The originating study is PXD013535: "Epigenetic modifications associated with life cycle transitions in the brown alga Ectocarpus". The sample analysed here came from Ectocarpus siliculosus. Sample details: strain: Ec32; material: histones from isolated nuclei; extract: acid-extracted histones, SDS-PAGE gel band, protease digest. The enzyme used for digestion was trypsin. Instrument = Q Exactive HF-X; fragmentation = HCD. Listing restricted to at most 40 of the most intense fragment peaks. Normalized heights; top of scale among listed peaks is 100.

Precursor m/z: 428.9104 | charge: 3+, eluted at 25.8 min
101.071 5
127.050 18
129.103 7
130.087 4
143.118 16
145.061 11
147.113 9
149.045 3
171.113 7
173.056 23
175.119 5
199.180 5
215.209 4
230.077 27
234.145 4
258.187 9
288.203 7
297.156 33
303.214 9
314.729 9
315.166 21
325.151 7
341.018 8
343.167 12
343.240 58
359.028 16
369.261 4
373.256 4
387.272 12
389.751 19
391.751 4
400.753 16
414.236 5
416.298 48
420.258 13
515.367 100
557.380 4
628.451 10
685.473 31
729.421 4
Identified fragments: 147.113 y1; 129.103 y1-H2O; 199.180 a2; 101.071 imm. Q; 130.087 y1-NH3; 234.145 y2
Possible peptides:
- ILQAEPVKGDSK - 60%
- SGLNKELDALPK - 5%
The fragments do not clearly separate these candidates.
Apparently also in the isolation window: GDGLVLRK, charge 2, m/z 429.26; its peaks: 173.056 b2; 230.077 b3; 303.214 y2; 416.298 y3; 515.367 y4; 628.451 y5; 685.473 y6